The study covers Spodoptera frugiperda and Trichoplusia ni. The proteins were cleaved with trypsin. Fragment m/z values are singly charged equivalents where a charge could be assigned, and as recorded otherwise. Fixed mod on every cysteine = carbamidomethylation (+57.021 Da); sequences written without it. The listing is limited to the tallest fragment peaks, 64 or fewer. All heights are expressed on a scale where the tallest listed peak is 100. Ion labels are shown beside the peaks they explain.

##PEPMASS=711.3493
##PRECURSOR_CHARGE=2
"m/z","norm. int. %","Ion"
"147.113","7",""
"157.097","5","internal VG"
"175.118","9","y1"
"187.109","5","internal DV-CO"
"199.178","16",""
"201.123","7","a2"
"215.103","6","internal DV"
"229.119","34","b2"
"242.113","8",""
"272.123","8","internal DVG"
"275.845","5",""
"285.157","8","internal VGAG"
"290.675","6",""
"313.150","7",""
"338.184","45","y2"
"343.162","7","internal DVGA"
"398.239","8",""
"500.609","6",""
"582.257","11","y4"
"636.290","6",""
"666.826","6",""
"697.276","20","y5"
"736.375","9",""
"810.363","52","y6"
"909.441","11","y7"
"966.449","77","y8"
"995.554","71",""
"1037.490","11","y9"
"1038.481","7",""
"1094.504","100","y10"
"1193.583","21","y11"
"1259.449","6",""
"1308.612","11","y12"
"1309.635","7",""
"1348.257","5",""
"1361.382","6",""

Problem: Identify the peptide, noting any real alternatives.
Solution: IDVGAGVIDEDYR
Est. probability: 0.99

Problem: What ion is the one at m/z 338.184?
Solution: m/z 338.184, ion y2, the last 2 residues (YR), charge 1+.